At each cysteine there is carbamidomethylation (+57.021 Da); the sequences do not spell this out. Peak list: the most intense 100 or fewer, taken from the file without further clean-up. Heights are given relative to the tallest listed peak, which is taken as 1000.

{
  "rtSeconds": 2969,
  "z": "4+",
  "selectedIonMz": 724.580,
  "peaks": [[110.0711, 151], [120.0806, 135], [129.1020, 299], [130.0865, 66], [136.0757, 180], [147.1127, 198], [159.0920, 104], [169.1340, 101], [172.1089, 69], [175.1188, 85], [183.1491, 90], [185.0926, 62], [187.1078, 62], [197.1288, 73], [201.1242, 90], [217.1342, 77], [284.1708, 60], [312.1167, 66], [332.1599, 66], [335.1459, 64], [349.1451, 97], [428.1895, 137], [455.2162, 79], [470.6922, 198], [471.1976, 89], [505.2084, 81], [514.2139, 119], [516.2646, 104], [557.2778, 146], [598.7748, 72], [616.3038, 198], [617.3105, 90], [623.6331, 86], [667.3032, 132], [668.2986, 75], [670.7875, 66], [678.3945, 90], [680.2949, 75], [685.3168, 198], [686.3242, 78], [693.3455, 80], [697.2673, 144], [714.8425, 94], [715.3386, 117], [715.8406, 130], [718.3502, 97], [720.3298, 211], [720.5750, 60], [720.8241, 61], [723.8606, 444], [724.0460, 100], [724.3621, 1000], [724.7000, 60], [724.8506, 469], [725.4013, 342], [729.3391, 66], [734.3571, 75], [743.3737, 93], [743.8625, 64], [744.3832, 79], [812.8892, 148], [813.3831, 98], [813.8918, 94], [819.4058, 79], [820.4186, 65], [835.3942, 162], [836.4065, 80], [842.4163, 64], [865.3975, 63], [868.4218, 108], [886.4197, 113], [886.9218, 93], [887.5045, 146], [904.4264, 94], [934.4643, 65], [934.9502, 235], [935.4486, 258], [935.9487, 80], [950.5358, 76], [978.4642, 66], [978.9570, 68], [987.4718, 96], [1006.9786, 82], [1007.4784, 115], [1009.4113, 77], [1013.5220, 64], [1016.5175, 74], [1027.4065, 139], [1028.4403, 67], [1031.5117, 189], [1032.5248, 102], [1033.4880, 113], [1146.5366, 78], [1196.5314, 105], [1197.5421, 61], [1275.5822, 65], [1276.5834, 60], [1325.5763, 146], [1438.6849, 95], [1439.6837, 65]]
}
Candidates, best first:
1. RDHCQWGSPFSVIEYECKPNETR (prob. 99%)
Mods: only the fixed ones; Formula: C124H183N37O40S2; Bonds covered: 13 of 22; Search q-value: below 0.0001; Observed mass: 2894.291 Da
Identified fragments: 175.1188 y1; 616.3038 y5; 904.4264 y7; 1033.4880 y8; 1196.5314 y9; 598.7748 y9++; 1325.5763 y10; 1438.6849 y11; 812.8892 y13++; 886.4197 y14++; 934.9502 y15++; 623.6331 y15+++; 978.4642 y16++; 1006.9786 y17++; 349.1451 b5++; 470.6922 b7++; 1027.4065 b8; 514.2139 b8++; 1009.4113 b8-H2O; 505.2084 b8-H2O++; 670.7875 b11-H2O++; 720.3298 p-NH3++++; 332.1599 SPF internal; 110.0711 imm(H); 120.0806 imm(F); 136.0757 imm(Y); 159.0920 imm(W); 471.1976 b7++ M+1; 617.3105 y5 M+1; 720.5750 p-NH3++++ M+1; 720.8241 p-NH3++++ M+2; 886.9218 y14++ M+1; 935.4486 y15++ M+1; 935.9487 y15++ M+2; 978.9570 y16++ M+1; 1007.4784 y17++ M+1; 1197.5421 y9 M+1; 1439.6837 y11 M+1

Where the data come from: The study covers Homo sapiens and Mus musculus. Conditions of this sample: strain: C57BL/6; material: cerebellum; genotype: Sacs knockout; extract: whole tissue lysate (8 M urea); method: Orbitrap Exploris 480. The peptides come from proteins digested with trypsin. Dissociation method: HCD.